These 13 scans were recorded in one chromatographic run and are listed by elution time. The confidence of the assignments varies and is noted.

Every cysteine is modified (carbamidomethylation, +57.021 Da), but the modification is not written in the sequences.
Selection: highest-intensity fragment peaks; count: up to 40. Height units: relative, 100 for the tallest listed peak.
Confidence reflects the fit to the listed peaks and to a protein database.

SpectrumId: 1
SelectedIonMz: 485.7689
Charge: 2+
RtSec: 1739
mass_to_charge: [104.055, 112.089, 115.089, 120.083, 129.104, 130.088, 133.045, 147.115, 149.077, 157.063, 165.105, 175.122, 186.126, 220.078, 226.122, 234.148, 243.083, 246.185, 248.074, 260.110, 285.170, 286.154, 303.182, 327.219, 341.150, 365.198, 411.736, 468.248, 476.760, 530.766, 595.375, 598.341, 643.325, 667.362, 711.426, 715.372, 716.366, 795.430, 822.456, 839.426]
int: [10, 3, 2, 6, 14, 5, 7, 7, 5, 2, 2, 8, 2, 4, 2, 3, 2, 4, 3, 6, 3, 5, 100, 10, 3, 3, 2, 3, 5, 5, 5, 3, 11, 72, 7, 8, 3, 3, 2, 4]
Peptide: MQINHLSK
Confidence in the match: highly likely
Close rivals: none in contention
Monoisotopic mass: 969.5066 Da
Bond coverage: 4 of 7
Taxon: Brochothrix thermosphacta
Residues whose order the peaks leave open: M1-Q2, N4-L6
What each peak is:
147.115  y1
234.148  y2
598.341  y5
711.426  y6
260.110  b2
129.104  y1-H2O
130.088  y1-NH3
822.456  y7-NH3
411.736  y7-NH3++
243.083  b2-NH3
476.760  precursor-H2O++
104.055  immonium M

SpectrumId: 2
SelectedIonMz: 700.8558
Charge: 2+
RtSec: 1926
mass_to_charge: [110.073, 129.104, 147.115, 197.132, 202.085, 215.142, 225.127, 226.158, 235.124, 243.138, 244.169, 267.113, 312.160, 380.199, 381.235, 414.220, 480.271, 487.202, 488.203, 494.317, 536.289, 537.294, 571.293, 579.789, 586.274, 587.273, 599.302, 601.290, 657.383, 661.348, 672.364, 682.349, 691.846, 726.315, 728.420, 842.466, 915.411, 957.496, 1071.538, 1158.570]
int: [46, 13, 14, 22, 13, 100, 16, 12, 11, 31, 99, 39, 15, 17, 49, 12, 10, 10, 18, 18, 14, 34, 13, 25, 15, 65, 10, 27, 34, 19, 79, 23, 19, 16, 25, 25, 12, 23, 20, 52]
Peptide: ELSNDNAYIHPK
Confidence in the match: almost certain
Close rivals: none in contention
Monoisotopic mass: 1399.6732 Da
Bond coverage: 10 of 11
Residues whose order the peaks leave open: E1-L2
What each peak is:
147.115  y1
244.169  y2
381.235  y3
494.317  y4
657.383  y5
728.420  y6
842.466  y7
957.496  y8
1071.538  y9
1158.570  y10
579.789  y10++
243.138  b2
129.104  y1-H2O
226.158  y2-H2O
225.127  b2-H2O
312.160  b3-H2O
726.315  b7-H2O
215.142  a2
691.846  precursor-H2O++
202.085  int SN
235.124  int HP
414.220  int YIH
110.073  immonium H

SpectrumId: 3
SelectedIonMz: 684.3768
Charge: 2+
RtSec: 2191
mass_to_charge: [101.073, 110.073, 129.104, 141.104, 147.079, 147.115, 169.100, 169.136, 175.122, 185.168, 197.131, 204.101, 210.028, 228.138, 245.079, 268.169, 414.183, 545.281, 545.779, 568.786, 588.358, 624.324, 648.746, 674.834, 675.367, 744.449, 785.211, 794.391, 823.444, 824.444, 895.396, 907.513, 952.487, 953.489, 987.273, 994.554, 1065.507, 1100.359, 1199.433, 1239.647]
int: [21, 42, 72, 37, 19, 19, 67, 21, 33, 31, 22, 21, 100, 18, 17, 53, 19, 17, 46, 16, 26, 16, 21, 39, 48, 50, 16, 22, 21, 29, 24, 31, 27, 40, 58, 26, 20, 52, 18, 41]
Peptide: KGSTSYGVASALAR
Confidence in the match: highly likely
Close rivals: none in contention
Monoisotopic mass: 1366.7205 Da
Bond coverage: 4 of 13
Taxon: Brochothrix thermosphacta
Residues whose order the peaks leave open: G2-S5, G7-A13
What each peak is:
175.122  y1
744.449  y8
907.513  y9
1239.647  y13
169.100  b2-NH3
675.367  precursor-H2O++

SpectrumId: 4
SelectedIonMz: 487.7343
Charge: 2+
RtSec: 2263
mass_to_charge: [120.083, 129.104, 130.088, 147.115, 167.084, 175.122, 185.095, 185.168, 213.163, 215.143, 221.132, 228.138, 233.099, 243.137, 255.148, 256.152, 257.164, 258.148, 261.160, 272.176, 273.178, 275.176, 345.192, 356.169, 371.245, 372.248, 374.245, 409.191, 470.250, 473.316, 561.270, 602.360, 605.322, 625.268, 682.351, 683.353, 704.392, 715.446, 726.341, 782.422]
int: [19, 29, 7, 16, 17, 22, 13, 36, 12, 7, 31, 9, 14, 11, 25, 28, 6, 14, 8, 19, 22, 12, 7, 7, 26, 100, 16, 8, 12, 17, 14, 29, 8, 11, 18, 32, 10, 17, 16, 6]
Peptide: TFSDTFEK
Confidence in the match: highly likely
Close rivals: none in contention
Monoisotopic mass: 973.4393 Da
Bond coverage: 2 of 7
Residues whose order the peaks leave open: T1-F2, S3-E7
What each peak is:
147.115  y1
726.341  y6
130.088  y1-NH3
258.148  y2-H2O
221.132  a2
120.083  immonium F

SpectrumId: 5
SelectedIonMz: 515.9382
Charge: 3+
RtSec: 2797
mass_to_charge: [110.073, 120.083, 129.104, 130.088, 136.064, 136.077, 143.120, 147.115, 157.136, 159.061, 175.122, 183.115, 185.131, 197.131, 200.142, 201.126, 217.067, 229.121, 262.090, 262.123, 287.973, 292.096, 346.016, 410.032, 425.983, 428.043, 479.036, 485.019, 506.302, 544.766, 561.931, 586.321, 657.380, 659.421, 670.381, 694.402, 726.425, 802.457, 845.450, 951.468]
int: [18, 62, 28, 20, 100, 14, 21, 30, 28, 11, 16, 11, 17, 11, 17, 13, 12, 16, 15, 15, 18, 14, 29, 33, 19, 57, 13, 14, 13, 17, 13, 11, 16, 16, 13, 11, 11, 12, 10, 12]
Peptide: M(ox)NLANM(ox)IDHTLLK
Confidence in the match: highly likely
Close rivals: none in contention
Monoisotopic mass: 1544.7691 Da
Bond coverage: 4 of 12
Taxon: Brochothrix thermosphacta
Residues whose order the peaks leave open: M1-N2, A4-I7, D8-L12
What each peak is:
147.115  y1
726.425  y6
586.321  y10++
262.090  b2
130.088  y1-NH3
110.073  immonium H

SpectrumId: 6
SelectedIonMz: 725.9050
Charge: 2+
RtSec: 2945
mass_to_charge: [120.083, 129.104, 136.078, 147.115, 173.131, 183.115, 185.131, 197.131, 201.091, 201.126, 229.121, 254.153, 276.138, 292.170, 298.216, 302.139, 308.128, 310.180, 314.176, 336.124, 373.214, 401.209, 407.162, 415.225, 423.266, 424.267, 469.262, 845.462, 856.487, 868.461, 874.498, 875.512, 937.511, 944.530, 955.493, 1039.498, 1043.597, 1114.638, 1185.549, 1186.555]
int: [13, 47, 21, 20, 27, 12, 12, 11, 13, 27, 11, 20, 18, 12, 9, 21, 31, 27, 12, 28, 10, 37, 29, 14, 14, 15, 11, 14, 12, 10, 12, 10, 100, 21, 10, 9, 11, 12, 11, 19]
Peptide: VTAEIPSSFTGTIK
Confidence in the match: highly likely
Close rivals: none in contention
Monoisotopic mass: 1449.7715 Da
Bond coverage: 4 of 13
Residues whose order the peaks leave open: V1-T2, A3-E4, P6-I13
What each peak is:
147.115  y1
937.511  y9
469.262  y9++
201.126  b2
401.209  b4
129.104  y1-H2O
183.115  b2-H2O
254.153  b3-H2O
173.131  a2
373.214  a4
302.139  int TAE
314.176  int AEI
415.225  int TAEI
120.083  immonium F

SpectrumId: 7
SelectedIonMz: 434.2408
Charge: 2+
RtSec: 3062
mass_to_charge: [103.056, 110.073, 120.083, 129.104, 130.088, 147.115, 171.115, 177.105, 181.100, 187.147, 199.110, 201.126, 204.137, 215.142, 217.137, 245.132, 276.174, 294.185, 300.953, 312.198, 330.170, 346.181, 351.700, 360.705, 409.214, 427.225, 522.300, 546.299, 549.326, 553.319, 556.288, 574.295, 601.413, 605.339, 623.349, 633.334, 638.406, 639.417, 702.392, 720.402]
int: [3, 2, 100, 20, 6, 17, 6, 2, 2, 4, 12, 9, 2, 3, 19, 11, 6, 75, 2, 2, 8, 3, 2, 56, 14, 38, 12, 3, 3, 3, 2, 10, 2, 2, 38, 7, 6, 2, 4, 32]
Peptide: FPTIDFK
Confidence in the match: almost certain
Close rivals: none in contention
Monoisotopic mass: 866.4538 Da
Bond coverage: 6 of 6
Taxon: Brochothrix thermosphacta
Residues whose order the peaks leave open: none
What each peak is:
147.115  y1
294.185  y2
409.214  y3
522.300  y4
623.349  y5
720.402  y6
360.705  y6++
245.132  b2
346.181  b3
574.295  b5
129.104  y1-H2O
130.088  y1-NH3
276.174  y2-H2O
605.339  y5-H2O
702.392  y6-H2O
351.700  y6-H2O++
556.288  b5-H2O
217.137  a2
546.299  a5
171.115  int PT-CO
181.100  int PT-H2O
187.147  int TI-CO
199.110  int PT
215.142  int TI
312.198  int PTI
330.170  int TID
427.225  int PTID
120.083  immonium F

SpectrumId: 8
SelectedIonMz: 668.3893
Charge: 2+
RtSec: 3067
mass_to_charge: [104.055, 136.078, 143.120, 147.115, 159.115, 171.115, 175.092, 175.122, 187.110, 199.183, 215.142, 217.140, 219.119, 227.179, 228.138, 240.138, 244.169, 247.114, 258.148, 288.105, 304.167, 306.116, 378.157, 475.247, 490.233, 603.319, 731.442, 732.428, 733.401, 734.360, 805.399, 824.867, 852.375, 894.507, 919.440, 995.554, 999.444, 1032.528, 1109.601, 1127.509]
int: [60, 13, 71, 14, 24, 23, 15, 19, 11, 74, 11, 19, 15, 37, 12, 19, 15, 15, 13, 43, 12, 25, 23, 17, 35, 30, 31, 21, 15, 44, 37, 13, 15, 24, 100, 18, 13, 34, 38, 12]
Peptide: ILNTYSAVDLVK
Confidence in the match: highly likely
Close rivals: none in contention
Monoisotopic mass: 1334.7446 Da
Bond coverage: 5 of 11
Residues whose order the peaks leave open: S6-V11
What each peak is:
147.115  y1
731.442  y7
894.507  y8
995.554  y9
1109.601  y10
227.179  b2
199.183  a2
240.138  int SAV-H2O
258.148  int SAV
136.078  immonium Y
Probable second peptide in the scan: SSMINAMLGEER, 2+, precursor 669.32. Ions: y1 175.122, y2 304.167, b3 306.116, y4 490.233, y5 603.319, y6 734.360, y7 805.399, y8 919.440, y9 1032.528

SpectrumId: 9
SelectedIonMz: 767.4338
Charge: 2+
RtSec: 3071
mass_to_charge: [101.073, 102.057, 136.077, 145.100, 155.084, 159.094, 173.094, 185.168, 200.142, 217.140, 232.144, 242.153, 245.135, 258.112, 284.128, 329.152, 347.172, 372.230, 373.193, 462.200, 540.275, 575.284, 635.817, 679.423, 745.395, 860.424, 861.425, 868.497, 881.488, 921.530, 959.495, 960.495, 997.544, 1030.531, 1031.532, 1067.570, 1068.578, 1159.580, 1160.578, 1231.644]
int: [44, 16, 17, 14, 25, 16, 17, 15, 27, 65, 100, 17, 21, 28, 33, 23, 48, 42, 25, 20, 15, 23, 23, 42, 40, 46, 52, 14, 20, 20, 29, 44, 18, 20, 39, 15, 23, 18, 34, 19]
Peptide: IVWDVGGQPPIPAGK
Confidence in the match: about even
Close rivals: none in contention
What each peak is:
372.230  y4
679.423  y7
921.530  y10
1031.532  b10-H2O
185.168  a2
159.094  immonium W

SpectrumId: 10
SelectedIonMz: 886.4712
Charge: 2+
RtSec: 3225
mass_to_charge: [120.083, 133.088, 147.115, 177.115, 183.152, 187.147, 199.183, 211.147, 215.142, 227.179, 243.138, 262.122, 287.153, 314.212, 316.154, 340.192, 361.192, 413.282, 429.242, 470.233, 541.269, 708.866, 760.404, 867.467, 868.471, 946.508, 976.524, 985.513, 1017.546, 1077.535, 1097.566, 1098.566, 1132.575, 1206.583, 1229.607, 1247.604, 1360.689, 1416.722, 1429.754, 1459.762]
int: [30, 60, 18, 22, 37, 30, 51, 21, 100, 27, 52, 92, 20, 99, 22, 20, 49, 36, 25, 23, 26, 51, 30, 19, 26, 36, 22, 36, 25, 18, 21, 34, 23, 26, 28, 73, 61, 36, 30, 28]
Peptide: ELLPIEAQTQMEIEK
Confidence in the match: highly likely
Close rivals: none in contention
Monoisotopic mass: 1770.9074 Da
Bond coverage: 5 of 14
Residues whose order the peaks leave open: E1-L2, P4-I5, A7-E14
What each peak is:
147.115  y1
1077.535  y9
1206.583  y10
1416.722  y12
708.866  y12++
243.138  b2
215.142  a2
340.192  int PIE
Probable second peptide in the scan: TLVVIDDASVNAEISAR, 2+, precursor 886.98. Ions: b3 314.212, b4 413.282, y7 760.404, y9 946.508, y10 1017.546, y11 1132.575, y12 1247.604, y13 1360.689, y14 1459.762

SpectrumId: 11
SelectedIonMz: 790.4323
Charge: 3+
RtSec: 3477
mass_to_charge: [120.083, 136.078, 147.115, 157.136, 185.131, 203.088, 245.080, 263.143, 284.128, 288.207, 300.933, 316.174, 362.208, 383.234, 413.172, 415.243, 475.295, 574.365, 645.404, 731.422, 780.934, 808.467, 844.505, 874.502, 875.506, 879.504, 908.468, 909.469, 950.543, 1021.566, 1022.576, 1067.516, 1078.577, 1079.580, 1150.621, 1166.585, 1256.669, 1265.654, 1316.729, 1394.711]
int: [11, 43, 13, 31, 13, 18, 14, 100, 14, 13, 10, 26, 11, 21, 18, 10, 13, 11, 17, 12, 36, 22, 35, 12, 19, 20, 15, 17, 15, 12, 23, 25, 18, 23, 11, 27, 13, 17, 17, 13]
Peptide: KAALFEAIPADEYAAYAVLQSK
Confidence in the match: almost certain
Close rivals: none in contention
Monoisotopic mass: 2368.2315 Da
Bond coverage: 11 of 21
Residues whose order the peaks leave open: K1-A7, P9-E12, Q20-S21
What each peak is:
147.115  y1
362.208  y3
475.295  y4
574.365  y5
645.404  y6
808.467  y7
879.504  y8
950.543  y9
731.422  b7
844.505  b8
1256.669  b12
284.128  int PAD
413.172  int PADE
120.083  immonium F
136.078  immonium Y

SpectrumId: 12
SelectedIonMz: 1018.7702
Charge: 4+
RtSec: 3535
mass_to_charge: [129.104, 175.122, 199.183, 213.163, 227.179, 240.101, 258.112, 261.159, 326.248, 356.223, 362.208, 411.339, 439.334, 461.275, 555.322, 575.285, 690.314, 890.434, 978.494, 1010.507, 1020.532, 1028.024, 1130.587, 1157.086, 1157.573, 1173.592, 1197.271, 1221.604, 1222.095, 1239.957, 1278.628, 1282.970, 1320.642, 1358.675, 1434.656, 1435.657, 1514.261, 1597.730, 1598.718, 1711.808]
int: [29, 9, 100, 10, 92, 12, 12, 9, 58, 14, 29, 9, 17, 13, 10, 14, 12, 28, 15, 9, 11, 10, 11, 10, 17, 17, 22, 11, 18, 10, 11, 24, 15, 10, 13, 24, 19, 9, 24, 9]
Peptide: LIEQAESFKPTICLEEEVLELNHTDDGCVQLVTNK
Confidence in the match: about even
Close rivals: none in contention
What each peak is:
261.159  y2
362.208  y3
461.275  y4
978.494  y17++
1028.024  y18++
227.179  b2
356.223  b3
555.322  b5
129.104  y1-H2O
199.183  a2
Probable second peptide in the scan: LIVLYDSNDISLDGDLDR, 2+, precursor 1018.53. Ions: y1 175.122, b3 326.248, b4 439.334, y5 575.285, y6 690.314, y8 890.434, y13 1434.656, y14 1597.730

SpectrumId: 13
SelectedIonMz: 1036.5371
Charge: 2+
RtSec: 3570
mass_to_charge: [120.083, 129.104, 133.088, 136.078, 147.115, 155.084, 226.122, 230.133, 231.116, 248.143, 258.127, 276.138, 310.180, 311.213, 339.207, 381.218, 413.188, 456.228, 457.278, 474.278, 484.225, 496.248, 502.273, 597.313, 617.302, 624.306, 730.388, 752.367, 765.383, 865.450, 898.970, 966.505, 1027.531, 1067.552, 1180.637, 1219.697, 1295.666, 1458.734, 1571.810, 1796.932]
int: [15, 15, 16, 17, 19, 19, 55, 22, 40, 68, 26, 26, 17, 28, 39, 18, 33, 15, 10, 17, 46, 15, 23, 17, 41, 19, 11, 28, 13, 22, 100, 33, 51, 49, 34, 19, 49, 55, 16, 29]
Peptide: QFPGALYDLTTLQQDAYK
Confidence in the match: almost certain
Close rivals: none in contention
Monoisotopic mass: 2071.0262 Da
Bond coverage: 14 of 17
Taxon: Brochothrix thermosphacta
Residues whose order the peaks leave open: Q1-F2, P3-A5
What each peak is:
147.115  y1
310.180  y2
381.218  y3
496.248  y4
624.306  y5
752.367  y6
865.450  y7
966.505  y8
1067.552  y9
1180.637  y10
1295.666  y11
1458.734  y12
1571.810  y13
1796.932  y16
898.970  y16++
276.138  b2
129.104  y1-H2O
258.127  b2-H2O
413.188  b4-NH3
484.225  b5-NH3
597.313  b6-NH3
248.143  a2
1027.531  precursor-H2O++
155.084  int PG
226.122  int PGA
339.207  int PGAL
502.273  int PGALY
617.302  int PGALYD
120.083  immonium F
136.078  immonium Y

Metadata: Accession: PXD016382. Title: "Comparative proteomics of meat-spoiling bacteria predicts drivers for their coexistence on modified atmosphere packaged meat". Conditions of this sample: material: bacterial cells; medium: meat simulation medium; time: exponential growth phase. Protease for the digest: trypsin. Peptides were fragmented with HCD and the spectra were recorded on Q Exactive HF-X.